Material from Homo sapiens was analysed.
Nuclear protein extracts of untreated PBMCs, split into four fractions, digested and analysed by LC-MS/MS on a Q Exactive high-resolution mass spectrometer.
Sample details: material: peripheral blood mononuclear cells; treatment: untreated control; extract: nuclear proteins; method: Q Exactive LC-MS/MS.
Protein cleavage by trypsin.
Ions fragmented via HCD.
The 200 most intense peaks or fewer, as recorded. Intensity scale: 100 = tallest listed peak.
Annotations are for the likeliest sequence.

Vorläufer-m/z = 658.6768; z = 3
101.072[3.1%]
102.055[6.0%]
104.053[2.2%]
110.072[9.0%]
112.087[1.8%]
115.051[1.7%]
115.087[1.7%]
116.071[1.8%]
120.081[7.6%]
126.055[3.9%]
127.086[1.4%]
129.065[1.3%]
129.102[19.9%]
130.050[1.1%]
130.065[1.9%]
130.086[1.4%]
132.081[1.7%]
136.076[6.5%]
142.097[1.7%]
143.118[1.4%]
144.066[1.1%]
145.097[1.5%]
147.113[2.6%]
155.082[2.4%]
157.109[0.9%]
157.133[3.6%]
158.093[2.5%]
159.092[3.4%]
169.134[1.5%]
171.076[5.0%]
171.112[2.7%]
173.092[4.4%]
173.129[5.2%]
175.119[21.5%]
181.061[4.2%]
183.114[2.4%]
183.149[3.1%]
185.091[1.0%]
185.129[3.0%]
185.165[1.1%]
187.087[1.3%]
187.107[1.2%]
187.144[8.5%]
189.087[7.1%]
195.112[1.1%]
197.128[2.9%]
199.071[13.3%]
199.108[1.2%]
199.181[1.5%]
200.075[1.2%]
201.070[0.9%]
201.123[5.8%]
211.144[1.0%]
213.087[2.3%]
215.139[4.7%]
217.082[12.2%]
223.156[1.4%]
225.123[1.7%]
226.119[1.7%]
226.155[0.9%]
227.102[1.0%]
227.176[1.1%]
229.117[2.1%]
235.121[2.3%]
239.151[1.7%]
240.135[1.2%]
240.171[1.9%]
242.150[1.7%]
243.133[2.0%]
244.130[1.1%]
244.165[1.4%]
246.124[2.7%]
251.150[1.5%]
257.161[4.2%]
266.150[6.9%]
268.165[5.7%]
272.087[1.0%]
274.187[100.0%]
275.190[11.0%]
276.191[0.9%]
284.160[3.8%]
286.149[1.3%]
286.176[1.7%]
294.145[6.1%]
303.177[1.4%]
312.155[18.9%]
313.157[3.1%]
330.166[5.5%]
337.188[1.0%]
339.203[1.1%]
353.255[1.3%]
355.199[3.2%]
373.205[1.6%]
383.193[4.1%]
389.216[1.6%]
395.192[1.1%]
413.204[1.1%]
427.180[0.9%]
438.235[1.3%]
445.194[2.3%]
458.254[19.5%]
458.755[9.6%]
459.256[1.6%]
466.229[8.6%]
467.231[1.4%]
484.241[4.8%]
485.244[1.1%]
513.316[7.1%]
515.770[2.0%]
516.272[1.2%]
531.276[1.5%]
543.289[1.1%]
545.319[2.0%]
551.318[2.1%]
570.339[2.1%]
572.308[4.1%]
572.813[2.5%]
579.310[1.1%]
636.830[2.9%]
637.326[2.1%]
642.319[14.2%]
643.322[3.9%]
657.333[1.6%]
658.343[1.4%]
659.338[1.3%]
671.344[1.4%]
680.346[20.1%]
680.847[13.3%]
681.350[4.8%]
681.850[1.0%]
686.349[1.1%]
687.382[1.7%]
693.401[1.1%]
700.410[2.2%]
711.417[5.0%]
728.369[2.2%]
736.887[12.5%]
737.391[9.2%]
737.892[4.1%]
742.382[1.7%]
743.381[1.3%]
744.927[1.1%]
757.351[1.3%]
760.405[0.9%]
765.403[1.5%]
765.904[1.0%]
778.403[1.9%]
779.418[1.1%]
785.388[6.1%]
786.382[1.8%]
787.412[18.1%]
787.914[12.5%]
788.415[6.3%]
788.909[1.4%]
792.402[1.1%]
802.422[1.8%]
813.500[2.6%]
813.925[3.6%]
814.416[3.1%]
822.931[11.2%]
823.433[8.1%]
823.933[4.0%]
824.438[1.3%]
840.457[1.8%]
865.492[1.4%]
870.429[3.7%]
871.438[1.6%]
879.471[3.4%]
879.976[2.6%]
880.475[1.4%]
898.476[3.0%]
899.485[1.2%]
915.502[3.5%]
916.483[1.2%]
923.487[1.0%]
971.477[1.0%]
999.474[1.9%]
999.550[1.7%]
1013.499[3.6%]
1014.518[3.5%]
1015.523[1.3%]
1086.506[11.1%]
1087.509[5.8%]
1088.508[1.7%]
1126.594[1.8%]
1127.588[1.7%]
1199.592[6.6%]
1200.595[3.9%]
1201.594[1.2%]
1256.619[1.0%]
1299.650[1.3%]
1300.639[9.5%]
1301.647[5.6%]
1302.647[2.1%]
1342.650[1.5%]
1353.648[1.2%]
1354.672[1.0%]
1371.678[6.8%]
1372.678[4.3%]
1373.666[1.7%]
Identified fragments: 175.12 -> y1 +R, 274.19 -> y2 +V, 389.22 -> y3 +D, 195.11 -> y3^2+, 545.32 -> y4 +R, 373.21 -> y6^2+ +AE, 802.42 -> y7 +G, 915.50 -> y8 +L, 458.25 -> y8^2+, 515.77 -> y9^2+ +D, 572.31 -> y10^2+ +L, 636.83 -> y11^2+ +E, 680.35 -> y12^2+ +S, 736.89 -> y13^2+ +L, 787.41 -> y14^2+ +T, 822.93 -> y15^2+ +A, 879.47 -> y16^2+ +L, 217.08 -> b2 +ES, 330.17 -> b3 +L, 157.11 -> y1-H2O, 158.09 -> y1-NH3, 257.16 -> y2-NH3, 728.37 -> y6-NH3, 785.39 -> y7-NH3, 898.48 -> y8-NH3, 1013.50 -> y9-NH3, 1126.59 -> y10-NH3, 1342.65 -> y12-NH3, 671.34 -> y12-H2O^2+, 778.40 -> y14-H2O^2+, 813.93 -> y15-H2O^2+, 814.42 -> y15-NH3^2+, 199.07 -> b2-H2O, 312.16 -> b3-H2O, 383.19 -> b4-H2O, 484.24 -> b5-H2O, 102.06 -> a1, 189.09 -> a2, 101.07 -> internal-GA-CO, 129.07 -> internal-GA, 143.12 -> internal-LG-CO, 145.10 -> internal-AT-CO, 155.08 -> internal-AT-H2O, 157.13 -> internal-LA-CO, 171.11 -> internal-LG, 173.09 -> internal-AT, 173.13 -> internal-SL-CO, 183.11 -> internal-SL-H2O, 185.13 -> internal-LA, 187.14 -> internal-TL-CO, 197.13 -> internal-TL-H2O, 201.12 -> internal-SL, 215.14 -> internal-TL, 225.12 -> internal-EL-H2O, 229.12 -> internal-LD, 242.15 -> internal-LGA, 243.13 -> internal-EL, 268.17 -> internal-LAT-H2O, 286.15 -> internal-ER, 286.18 -> internal-LAT, 445.19 -> internal-SELD, 112.09 -> R-NH3 immonium, 200.08 -> b2-H2O 13C, 275.19 -> y2 13C, 276.19 -> y2 13C2, 313.16 -> b3-H2O 13C, 458.76 -> y8^2+ 13C, 459.26 -> y8^2+ 13C2, 485.24 -> b5-H2O 13C, 516.27 -> y9^2+ 13C, 572.81 -> y10^2+ 13C, 637.33 -> y11^2+ 13C, 680.85 -> y12^2+ 13C, 681.35 -> y12^2+ 13C2, 681.85 -> y12^2+ 13C3, 737.39 -> y13^2+ 13C, 737.89 -> y13^2+ 13C2, 787.91 -> y14^2+ 13C, 788.42 -> y14^2+ 13C2, 823.43 -> y15^2+ 13C, 823.93 -> y15^2+ 13C2, 824.44 -> y15^2+ 13C3, 879.98 -> y16^2+ 13C, 880.48 -> y16^2+ 13C2, 899.49 -> y8-NH3 13C, 1127.59 -> y10-NH3 13C
Possible peptides: {"ESLATLSELDLGAERDVR": "firm"}
Modifications: none; Theoretical neutral mass: 1973.0065 Da; Precursor mass error: +1.0 ppm; Intensity explained: 63%; Backbone bonds with an ion: 15 of 17; Protein: RAS protein activator like-3 (RASAL3, Q86YV0); Neutral mass: 1973.009 Da